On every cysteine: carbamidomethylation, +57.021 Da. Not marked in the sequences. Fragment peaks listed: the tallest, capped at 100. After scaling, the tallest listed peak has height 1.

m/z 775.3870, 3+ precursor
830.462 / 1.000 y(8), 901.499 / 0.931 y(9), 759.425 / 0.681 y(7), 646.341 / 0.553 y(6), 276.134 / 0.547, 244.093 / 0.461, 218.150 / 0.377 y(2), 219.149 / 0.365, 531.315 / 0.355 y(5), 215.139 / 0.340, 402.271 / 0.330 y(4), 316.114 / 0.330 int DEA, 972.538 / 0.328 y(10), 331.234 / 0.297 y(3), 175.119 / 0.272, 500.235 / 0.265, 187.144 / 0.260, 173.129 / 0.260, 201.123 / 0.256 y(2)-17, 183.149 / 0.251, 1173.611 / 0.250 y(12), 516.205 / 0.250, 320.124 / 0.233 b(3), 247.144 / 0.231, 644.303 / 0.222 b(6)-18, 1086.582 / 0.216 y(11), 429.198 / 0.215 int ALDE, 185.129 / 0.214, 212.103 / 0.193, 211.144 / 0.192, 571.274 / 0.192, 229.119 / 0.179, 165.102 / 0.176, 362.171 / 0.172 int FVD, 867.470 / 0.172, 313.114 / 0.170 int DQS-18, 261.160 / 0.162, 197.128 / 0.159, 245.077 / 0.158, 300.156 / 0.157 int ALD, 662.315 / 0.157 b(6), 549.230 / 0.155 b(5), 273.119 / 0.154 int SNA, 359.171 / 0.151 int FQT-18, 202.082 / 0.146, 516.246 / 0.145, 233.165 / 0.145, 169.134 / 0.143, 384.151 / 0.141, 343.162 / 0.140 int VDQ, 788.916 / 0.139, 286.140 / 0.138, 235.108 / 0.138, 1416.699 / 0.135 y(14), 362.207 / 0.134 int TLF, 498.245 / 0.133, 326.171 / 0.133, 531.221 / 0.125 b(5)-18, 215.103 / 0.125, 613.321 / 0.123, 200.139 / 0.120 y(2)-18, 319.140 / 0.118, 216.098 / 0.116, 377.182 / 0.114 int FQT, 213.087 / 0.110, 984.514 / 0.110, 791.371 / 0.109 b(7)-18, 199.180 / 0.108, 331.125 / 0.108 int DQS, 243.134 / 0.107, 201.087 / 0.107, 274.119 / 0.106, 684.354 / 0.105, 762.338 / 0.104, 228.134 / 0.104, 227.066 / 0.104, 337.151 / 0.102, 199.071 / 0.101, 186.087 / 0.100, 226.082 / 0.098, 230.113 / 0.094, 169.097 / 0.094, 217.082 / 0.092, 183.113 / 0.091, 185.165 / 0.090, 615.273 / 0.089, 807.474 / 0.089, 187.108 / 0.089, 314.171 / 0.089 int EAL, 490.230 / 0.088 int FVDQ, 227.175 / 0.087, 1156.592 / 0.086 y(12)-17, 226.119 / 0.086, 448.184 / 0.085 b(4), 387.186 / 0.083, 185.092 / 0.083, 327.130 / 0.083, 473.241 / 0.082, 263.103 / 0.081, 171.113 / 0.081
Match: GDFQTLFVDQSNAAALDEALAK
Confidence: very strong
Molecular formula: C102H158N26O36
Mass error: +2.6 ppm
Share of listed intensity explained: 47%
Bonds covered: 16 of 21
From protein: Cystathionine gamma-synthase (O-succinylhomoserin (Thiol)-lyase) (metB, B6EMM7)
Position in protein: 116-137
Stretches of unproven order: G1-F3, F7-V8, D9-Q10, A21-K22

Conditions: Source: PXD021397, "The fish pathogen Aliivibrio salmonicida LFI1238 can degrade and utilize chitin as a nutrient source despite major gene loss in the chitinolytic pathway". The material is from Aliivibrio salmonicida LFI1238. Sample conditions: strain: LFI1238; medium: minimal medium with 1% beta-chitin as sole carbon source; time: mid-exponential phase. Digested with trypsin. Fragmentation: HCD; instrument: Q Exactive.